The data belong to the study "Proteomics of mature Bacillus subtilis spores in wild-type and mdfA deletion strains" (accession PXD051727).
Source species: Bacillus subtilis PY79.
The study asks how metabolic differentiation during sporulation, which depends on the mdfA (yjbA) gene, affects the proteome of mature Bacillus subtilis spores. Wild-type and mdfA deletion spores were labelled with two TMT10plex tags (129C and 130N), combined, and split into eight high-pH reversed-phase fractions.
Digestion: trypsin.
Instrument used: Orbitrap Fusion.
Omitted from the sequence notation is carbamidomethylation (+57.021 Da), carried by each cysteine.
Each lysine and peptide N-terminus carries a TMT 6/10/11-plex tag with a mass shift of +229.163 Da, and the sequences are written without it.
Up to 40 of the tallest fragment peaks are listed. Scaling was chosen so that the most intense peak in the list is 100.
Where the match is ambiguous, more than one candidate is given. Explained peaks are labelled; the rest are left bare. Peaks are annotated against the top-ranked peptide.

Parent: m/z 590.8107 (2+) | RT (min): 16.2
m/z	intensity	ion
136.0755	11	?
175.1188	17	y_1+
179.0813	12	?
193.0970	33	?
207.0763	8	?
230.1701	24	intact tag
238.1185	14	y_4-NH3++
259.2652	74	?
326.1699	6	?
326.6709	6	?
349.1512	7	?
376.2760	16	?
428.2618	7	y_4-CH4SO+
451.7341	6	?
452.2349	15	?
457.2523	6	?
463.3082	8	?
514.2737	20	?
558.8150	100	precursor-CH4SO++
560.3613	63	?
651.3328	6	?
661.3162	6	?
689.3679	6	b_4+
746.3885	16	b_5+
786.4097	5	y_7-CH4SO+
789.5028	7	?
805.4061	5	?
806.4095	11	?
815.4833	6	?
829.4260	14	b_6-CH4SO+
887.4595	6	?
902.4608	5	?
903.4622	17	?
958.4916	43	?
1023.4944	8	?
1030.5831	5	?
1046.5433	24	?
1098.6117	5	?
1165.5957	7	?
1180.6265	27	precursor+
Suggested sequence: TQTEGM[Oxidation]LR
Confidence in the match: highly likely, 90%
Runners-up: none close
Modifications: oxidation on M6; Elemental formula: C45[13C]4H86N13[15N]O17S; Precursor mass error: -4.4 ppm; Explained intensity: 34%; Protein: Probable N-acetyl-alpha-D-glucosaminyl L-malate deacetylase 2 (bshB2, O31857); Protein positions: 185-192; Precursor neutral mass: 1179.607 Da; Order taken from the database: T1-E4, M6-L7